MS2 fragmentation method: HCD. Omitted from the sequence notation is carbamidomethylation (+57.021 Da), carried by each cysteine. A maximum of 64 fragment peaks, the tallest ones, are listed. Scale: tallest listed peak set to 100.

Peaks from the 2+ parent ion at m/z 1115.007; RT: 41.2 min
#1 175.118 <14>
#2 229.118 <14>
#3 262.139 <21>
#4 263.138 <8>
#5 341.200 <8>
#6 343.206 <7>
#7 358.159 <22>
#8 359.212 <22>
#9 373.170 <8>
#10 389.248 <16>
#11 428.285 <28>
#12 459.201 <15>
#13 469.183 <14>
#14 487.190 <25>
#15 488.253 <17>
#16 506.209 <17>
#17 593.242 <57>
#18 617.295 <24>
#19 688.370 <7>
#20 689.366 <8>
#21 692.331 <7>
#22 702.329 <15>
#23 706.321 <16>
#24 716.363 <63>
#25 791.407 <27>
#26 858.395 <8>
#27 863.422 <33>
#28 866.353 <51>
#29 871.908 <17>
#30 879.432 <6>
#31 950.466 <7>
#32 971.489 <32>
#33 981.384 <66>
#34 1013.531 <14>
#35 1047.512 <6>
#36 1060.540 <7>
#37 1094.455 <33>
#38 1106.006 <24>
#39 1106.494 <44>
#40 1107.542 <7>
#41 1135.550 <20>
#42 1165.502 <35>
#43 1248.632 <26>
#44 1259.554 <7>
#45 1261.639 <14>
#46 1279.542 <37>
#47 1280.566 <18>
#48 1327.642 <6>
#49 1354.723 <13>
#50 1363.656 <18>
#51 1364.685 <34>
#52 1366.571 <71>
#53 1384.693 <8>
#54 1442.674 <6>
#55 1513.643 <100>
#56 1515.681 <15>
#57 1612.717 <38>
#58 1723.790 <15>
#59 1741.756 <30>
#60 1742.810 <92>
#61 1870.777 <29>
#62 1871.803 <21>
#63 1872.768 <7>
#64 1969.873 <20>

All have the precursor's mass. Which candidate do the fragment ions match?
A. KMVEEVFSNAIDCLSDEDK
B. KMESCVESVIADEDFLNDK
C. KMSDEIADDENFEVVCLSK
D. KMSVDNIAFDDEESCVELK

Answer: A (KMVEEVFSNAIDCLSDEDK). Compare the matched b and y ions: 25 for A, 2 for B, 1 for C and 1 for D.

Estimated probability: 0.99
Assigned peaks:
* 229.118 = VE internal
* 262.139 = y2
* 341.200 = b3-H2O
* 358.159 = VEE internal
* 359.212 = b3
* 373.170 = y3-H2O
* 488.253 = b4
* 506.209 = y4
* 593.242 = y5
* 617.295 = b5
* 688.370 = a6
* 706.321 = y6
* 716.363 = b6
* 863.422 = b7
* 866.353 = y7
* 950.466 = b8
* 981.384 = y8
* 1094.455 = y9
* 1106.006 = prec-H2O(2+)
* 1106.494 = prec-NH3(2+)
* 1107.542 = a10
* 1135.550 = b10
* 1165.502 = y10
* 1248.632 = b11
* 1279.542 = y11
* 1363.656 = b12
* 1366.571 = y12
* 1513.643 = y13
* 1612.717 = y14
* 1723.790 = b15
* 1741.756 = y15
* 1870.777 = y16
* 1969.873 = y17